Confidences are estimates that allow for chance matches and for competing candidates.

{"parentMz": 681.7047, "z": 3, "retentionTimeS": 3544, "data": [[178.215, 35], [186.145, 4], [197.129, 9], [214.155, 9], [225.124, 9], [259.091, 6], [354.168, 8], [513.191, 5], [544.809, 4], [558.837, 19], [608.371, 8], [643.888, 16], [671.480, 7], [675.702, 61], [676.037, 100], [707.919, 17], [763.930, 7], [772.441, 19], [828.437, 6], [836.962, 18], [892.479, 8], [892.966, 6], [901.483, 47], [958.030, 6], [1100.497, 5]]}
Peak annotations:
y8(2+)	558.837
y9(2+) +V	608.371
y10(2+) +A	643.888
y11(2+) +Q	707.919
y12(2+) +E	772.441
y13(2+) +E	836.962
y14(2+) +E	901.483
y15(2+) +L	958.030
y12-NH3(2+)	763.930
y14-H2O(2+)	892.479
y14-NH3(2+)	892.966
b2-NH3	225.124
b3-NH3	354.168
a2	214.155
parent-H2O(3+)	675.702
parent-NH3(3+)	676.037
internal-EE	259.091
Peptide candidates:
1. QLEEEQAVRPK[GG]YLLGR, probability 99%
Mods: a diglycine remnant of ubiquitin on K11; Precursor error: +0.7 ppm; Bonds covered: 8 of 15; Protein match: G2/mitotic-specific cyclin-B1 (CCNB1, P14635); Residues: 180-195

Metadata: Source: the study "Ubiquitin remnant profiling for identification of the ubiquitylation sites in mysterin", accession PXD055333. The sample comes from Homo sapiens. The sample: strain: HEK293T; material: cells; extract: K-ε-GG ubiquitin remnant peptide enrichment. Protease: trypsin. Run on Orbitrap Fusion Lumos, fragmented with HCD.